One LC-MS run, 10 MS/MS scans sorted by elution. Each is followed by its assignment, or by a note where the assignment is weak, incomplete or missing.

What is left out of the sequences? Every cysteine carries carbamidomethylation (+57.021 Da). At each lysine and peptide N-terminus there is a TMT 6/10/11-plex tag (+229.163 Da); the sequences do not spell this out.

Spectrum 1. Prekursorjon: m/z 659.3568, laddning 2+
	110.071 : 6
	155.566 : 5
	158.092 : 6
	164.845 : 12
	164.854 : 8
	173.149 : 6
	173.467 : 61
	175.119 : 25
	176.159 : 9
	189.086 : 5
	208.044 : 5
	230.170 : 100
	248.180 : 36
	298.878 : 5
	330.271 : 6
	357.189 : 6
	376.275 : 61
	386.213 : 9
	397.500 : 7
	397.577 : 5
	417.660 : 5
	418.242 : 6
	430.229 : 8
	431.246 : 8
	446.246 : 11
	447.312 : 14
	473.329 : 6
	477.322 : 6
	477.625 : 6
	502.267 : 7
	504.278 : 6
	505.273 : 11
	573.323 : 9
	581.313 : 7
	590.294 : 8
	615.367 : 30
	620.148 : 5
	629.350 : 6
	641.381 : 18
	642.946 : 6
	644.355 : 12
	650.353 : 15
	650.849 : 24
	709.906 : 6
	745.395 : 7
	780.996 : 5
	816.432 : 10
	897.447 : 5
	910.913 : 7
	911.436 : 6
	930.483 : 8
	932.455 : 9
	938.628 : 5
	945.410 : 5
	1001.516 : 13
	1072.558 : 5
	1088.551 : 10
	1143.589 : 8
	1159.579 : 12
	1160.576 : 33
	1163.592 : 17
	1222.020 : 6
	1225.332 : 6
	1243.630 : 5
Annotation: y1 +R 175.119, y8 745.395, y9 +A 816.432, b2 +SN 431.246, b4 +AA 573.323, b5 +A 644.355, b8 +SAQ 930.483, b9 +A 1001.516, b10 +A 1072.558, b11 +A 1143.589, y1-NH3 158.092, p-H2O++ 650.353, p-NH3++ 650.849, cleaved tag 230.170
Peptide: SNAAASAQAAAR (prob. 0.95)
Calculated monoisotopic mass: 1316.7000 Da
Source protein: Elongation of fatty acids protein (CTHT_0026280, G0S6H9)
Organism: Chaetomium thermophilum
Neutral mass: 1316.699 Da

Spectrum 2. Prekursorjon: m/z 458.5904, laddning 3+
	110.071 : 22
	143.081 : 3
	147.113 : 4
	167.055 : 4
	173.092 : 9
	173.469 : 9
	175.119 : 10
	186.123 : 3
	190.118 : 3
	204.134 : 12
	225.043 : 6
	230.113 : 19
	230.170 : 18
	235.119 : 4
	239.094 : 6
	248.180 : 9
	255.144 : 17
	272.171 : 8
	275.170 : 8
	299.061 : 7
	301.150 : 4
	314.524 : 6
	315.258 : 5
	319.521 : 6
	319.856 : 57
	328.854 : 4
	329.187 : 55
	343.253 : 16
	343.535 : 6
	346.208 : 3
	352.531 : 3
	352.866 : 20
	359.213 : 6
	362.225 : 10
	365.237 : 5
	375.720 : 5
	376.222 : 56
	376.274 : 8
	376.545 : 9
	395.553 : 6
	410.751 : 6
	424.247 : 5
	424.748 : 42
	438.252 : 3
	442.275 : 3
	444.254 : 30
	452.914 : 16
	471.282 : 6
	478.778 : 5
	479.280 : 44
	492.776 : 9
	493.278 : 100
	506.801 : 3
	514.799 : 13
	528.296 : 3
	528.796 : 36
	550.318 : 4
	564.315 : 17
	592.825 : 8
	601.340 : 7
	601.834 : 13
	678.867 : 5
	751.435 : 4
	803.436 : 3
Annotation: -
Peptide: no confident match
Neutral mass: 1372.749 Da

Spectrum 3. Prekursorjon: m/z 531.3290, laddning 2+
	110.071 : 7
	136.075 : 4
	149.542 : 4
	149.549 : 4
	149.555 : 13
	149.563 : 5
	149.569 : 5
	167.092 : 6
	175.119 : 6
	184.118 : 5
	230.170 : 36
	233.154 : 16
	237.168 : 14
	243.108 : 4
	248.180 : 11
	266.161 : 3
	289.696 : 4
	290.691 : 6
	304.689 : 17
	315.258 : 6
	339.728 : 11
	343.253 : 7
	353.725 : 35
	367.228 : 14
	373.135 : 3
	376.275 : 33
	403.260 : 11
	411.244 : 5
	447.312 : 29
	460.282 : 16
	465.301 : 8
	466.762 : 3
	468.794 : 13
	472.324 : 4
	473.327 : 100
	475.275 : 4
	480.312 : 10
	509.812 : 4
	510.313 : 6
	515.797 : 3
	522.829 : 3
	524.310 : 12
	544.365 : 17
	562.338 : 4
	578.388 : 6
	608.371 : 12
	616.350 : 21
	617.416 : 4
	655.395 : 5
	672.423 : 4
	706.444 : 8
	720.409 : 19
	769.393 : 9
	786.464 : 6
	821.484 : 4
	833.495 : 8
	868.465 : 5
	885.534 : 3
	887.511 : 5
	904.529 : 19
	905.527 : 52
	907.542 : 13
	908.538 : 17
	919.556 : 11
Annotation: -
Peptide: no peptide assigned
Neutral mass: 1060.643 Da

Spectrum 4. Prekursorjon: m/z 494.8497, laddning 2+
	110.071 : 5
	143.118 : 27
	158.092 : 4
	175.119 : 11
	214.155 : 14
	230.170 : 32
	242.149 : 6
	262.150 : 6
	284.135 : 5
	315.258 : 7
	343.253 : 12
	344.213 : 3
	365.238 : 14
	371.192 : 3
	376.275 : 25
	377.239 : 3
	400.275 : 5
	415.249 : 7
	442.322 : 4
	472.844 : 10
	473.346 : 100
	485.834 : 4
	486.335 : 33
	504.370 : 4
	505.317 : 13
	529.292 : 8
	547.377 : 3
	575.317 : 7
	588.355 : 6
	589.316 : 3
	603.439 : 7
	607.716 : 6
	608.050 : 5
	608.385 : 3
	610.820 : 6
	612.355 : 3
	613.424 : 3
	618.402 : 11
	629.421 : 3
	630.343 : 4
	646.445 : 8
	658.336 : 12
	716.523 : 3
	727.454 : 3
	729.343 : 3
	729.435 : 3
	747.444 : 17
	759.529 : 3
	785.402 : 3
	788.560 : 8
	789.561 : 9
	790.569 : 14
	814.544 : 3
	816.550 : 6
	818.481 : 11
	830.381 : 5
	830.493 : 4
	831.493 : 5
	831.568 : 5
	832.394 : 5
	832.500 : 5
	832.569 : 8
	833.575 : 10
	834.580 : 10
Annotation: -
Peptide: unassigned
Neutral mass: 987.685 Da

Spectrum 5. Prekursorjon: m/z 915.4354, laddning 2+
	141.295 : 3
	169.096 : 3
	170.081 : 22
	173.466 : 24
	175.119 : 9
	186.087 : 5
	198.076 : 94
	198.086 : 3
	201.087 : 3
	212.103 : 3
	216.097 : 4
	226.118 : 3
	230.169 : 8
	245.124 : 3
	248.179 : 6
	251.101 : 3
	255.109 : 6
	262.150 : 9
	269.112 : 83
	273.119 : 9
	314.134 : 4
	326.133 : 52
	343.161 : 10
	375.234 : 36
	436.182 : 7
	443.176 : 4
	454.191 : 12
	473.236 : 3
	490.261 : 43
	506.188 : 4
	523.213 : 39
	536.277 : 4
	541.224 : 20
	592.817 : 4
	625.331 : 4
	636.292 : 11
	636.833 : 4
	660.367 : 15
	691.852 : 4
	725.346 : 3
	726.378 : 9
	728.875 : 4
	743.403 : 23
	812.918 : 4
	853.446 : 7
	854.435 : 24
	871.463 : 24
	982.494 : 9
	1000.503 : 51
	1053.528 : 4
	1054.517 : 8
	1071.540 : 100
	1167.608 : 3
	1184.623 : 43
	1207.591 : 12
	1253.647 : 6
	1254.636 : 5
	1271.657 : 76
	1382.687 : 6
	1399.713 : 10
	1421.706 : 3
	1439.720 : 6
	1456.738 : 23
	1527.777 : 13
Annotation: -
Peptide: unassigned
Neutral mass: 1828.856 Da

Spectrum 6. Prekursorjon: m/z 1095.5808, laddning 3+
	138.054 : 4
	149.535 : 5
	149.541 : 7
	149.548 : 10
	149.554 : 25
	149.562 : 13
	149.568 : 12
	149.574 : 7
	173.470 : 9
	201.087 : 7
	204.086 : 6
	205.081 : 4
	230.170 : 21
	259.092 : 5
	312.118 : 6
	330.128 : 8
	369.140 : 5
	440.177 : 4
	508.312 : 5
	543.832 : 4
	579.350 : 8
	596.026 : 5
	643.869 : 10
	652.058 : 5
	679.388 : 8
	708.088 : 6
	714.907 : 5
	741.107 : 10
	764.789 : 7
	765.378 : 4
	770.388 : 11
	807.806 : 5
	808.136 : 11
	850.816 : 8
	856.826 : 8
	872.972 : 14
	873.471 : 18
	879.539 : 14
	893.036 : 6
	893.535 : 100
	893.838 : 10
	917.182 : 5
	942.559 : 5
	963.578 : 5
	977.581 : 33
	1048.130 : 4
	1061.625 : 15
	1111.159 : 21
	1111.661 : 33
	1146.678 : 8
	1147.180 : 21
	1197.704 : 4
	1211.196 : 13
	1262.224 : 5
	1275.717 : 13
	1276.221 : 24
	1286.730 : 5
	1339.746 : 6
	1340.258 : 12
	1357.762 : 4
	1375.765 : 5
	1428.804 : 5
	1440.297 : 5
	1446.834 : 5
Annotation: -
Peptide: unknown
Neutral mass: 3283.721 Da

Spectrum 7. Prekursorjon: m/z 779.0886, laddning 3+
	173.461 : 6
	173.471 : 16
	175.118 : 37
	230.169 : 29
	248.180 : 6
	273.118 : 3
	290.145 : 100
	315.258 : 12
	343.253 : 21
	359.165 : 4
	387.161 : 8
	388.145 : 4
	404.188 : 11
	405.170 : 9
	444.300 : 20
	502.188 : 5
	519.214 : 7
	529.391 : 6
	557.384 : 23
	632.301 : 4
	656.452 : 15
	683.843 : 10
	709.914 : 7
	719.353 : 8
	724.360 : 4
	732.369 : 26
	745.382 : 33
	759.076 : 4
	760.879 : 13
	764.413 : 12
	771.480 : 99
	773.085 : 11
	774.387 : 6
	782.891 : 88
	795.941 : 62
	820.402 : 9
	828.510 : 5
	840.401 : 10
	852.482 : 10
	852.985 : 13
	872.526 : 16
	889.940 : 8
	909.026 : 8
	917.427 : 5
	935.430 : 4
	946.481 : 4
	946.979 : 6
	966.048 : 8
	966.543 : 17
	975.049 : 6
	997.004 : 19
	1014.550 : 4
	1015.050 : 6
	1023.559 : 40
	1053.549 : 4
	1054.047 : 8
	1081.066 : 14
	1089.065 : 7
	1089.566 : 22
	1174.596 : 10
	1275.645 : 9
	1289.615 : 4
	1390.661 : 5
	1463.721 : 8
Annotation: -
Peptide: no confident match
Neutral mass: 2334.244 Da

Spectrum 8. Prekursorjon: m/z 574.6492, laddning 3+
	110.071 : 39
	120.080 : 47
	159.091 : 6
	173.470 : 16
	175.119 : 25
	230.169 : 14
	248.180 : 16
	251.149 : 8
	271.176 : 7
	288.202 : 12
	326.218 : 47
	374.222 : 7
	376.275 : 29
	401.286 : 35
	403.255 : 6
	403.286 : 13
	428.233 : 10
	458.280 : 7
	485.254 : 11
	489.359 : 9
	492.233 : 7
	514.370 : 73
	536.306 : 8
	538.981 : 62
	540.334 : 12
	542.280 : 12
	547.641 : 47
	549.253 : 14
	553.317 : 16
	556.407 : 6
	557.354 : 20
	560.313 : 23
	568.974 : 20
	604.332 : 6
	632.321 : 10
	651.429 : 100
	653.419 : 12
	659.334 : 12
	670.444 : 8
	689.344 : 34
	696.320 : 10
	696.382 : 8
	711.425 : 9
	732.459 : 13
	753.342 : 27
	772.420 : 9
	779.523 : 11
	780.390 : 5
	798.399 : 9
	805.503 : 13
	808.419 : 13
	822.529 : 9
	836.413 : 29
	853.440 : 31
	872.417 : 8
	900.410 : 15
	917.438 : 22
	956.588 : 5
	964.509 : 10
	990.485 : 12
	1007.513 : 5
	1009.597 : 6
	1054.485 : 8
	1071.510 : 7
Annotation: -
Peptide: none found
Neutral mass: 1720.926 Da

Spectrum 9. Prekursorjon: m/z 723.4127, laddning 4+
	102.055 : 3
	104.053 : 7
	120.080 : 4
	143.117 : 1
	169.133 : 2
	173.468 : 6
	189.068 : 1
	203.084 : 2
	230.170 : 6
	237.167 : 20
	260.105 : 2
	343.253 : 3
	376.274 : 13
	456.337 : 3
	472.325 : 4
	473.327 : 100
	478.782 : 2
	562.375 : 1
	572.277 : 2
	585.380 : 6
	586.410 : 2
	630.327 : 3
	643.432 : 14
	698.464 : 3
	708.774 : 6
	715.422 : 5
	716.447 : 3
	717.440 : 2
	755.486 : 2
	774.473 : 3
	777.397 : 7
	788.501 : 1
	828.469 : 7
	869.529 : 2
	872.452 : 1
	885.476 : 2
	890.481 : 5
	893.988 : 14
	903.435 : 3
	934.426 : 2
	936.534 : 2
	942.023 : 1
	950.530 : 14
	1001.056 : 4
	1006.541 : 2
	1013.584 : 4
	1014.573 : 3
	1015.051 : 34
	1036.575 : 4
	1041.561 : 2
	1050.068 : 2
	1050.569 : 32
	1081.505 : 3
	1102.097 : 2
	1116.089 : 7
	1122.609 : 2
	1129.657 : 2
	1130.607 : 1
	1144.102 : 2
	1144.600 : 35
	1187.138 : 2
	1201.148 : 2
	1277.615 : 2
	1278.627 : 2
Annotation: -
Peptide: no confident match
Neutral mass: 2889.622 Da

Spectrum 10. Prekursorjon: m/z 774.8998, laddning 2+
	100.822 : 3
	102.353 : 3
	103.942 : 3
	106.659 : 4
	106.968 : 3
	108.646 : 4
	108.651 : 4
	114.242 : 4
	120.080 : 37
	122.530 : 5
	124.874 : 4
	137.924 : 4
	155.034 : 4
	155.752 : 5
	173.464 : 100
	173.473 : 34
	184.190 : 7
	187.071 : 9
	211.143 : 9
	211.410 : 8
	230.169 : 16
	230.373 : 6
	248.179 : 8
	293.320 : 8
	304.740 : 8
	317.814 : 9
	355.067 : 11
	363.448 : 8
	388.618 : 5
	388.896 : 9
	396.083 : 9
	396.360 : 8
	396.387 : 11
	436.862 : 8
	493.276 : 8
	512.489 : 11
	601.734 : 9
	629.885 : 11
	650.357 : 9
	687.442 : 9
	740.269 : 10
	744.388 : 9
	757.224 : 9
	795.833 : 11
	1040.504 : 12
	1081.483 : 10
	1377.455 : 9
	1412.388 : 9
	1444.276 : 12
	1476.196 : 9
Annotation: -
Peptide: no peptide assigned
Neutral mass: 1547.785 Da

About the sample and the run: Source species: Thermochaetoides thermophila. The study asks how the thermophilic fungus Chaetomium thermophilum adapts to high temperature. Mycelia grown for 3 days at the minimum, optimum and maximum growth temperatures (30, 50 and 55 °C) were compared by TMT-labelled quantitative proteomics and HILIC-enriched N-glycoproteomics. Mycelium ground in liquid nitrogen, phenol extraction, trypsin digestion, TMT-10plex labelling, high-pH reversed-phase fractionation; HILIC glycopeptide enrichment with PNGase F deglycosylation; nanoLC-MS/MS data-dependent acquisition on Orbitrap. Experimental condition: strain: CGMCC 3.17990; material: mycelium; medium: CCM medium; time: 3 days growth; temperature: 30, 50 and 55 °C mixed in one TMT set; fraction: 3. Digestion protease: trypsin. Fragmentation: HCD; instrument: Q Exactive Plus.